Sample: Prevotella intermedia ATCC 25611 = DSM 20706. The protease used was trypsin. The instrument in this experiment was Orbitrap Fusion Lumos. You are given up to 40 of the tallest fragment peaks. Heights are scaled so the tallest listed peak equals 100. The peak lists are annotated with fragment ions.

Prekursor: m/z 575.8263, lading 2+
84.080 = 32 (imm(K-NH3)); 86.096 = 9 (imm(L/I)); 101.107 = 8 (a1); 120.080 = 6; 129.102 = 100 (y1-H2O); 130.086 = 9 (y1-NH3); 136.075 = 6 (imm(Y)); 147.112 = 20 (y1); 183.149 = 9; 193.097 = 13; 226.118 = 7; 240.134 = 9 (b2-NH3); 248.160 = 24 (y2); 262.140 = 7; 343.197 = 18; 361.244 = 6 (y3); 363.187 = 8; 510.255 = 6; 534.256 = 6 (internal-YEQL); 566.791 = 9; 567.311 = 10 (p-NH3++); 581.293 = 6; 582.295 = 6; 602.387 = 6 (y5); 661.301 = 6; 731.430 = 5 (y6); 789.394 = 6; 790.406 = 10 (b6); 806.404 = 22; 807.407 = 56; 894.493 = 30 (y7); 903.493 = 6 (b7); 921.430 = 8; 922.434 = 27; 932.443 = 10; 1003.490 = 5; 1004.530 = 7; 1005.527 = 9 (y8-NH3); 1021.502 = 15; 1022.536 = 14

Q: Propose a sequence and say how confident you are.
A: KQYEQLITK
Confidence in the match: high
Looks chimeric with: KVDPQAFTDK, charge 2, m/z 574.80; its peaks: 262.140 (y2) | 343.197 (b3) | 363.187 (y3) | 510.255 (y4) | 581.293 (y5) | 806.404 (y7) | 921.430 (y8)